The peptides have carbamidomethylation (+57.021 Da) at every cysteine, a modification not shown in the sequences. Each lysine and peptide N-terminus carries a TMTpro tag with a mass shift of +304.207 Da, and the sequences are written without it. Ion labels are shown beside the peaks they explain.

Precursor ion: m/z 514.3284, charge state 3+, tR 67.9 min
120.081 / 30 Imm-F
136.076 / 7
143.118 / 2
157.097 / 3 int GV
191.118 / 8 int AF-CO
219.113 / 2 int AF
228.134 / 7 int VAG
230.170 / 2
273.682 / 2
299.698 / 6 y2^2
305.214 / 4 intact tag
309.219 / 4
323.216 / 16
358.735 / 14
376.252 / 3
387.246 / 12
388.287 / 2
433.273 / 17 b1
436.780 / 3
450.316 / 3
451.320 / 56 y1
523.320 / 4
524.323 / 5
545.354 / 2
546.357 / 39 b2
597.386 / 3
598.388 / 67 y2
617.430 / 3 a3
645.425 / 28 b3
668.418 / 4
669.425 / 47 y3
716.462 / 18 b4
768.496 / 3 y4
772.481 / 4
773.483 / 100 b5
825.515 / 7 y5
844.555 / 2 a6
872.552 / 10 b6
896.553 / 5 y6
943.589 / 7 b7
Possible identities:
1. QLVAGVAFK, probability 0.99
Mass error: -0.0 ppm; Intensity explained: 83%; Cleavages seen: 8 of 8; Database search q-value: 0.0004; Protein's organism: Mus musculus; Neutral mass: 1539.963 Da; Specificity: one end was not made by the enzyme; Order taken from the database: none

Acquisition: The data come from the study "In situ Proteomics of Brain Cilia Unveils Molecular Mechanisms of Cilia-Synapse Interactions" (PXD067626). Sample: Mus musculus. Sample details: extract: streptavidin-enriched biotinylated proteins; fraction: fraction 11. Digest: trypsin. The experiment used HCD for fragmentation.